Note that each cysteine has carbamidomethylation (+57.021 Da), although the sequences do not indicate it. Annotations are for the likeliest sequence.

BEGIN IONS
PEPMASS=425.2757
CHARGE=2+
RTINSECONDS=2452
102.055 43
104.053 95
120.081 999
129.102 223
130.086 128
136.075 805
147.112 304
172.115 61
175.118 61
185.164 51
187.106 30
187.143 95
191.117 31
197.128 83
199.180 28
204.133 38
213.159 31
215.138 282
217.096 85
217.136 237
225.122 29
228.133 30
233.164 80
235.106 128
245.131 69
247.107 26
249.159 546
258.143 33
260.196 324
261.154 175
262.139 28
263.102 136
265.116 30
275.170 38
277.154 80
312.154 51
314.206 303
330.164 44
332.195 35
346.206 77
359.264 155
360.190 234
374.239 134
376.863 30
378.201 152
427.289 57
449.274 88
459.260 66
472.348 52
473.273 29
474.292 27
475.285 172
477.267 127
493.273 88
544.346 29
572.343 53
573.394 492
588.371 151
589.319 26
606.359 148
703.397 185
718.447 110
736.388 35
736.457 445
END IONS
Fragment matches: {"147.112": "y1 +K", "260.196": "y2 +I", "359.264": "y3 +V", "472.348": "y4 +L", "573.394": "y5 +T", "736.457": "y6 +Y", "277.154": "b2 +IY", "378.201": "b3 +T", "129.102": "y1-H2O", "130.086": "y1-NH3", "718.447": "y6-H2O", "360.190": "b3-H2O", "473.273": "b4-H2O", "572.343": "b5-H2O", "249.159": "a2", "185.164": "internal LV-CO", "187.143": "internal TL-CO", "197.128": "internal TL-H2O", "213.159": "internal LV", "215.138": "internal TL", "247.107": "internal YT-H2O", "265.116": "internal YT", "314.206": "internal TLV", "427.289": "internal TLVI", "477.267": "internal YTLV", "136.075": "imm Y"}
Interpretation: IYTLVIK, very strong, 99%
PTMs: none | Molecular formula: C42H72N8O10 | Error: -0.3 ppm | Bonds covered: 6 of 6

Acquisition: Taxonomy: Actinia fragacea. Conditions of this sample: extract: SDT buffer protein extract, trypsin digest. Protease for the digest: trypsin. Instrument for these spectra: Q Exactive HF.